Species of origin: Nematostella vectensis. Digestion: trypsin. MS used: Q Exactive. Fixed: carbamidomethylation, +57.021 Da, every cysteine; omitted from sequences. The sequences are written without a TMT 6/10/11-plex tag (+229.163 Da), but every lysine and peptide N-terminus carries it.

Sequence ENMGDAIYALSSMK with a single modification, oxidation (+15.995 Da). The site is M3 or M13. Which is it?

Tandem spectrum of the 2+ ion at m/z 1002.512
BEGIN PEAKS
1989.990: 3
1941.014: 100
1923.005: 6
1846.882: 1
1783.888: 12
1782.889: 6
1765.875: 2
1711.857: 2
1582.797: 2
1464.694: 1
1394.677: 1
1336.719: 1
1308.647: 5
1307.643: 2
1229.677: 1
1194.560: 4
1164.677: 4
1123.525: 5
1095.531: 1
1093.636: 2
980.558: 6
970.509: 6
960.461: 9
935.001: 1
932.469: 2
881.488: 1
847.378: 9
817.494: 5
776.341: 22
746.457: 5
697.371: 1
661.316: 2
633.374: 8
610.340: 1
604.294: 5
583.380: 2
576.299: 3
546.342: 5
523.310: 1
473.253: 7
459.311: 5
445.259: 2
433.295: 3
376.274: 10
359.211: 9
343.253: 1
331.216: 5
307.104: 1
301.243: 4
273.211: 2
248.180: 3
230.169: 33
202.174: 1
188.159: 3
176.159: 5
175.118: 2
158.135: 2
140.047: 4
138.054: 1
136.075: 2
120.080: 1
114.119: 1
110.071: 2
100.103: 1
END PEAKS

Placement on M13 fits b5 at 776.341, b6 at 847.378 and b7 at 960.461; placement on M3 does not. Site assignment: M13 (ENMGDAIYALSSM[Oxidation]K).

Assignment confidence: confident, 99%
Fragment assignments: immonium Y 136.075, whole tag 230.169, a1 331.216, b1 359.211, y1 376.274, a2 445.259, y2-CH4SO 459.311, b2 473.253, y2 523.310, y3-CH4SO 546.342, a3 576.299, b3 604.294, y3 610.340, y4-CH4SO 633.374, b4 661.316, y4 697.371, y5-CH4SO 746.457, b5 776.341, y6-CH4SO 817.494, b6 847.378, y6 881.488, a7 932.469, b7 960.461, prec-CH4SO 2+ 970.509, y7-CH4SO 980.558, y8-CH4SO 1093.636, a8 1095.531, b8 1123.525, y9-CH4SO 1164.677, b9 1194.560, b10 1307.643, y11-CH4SO 1336.719, b11 1394.677, b12-NH3 1464.694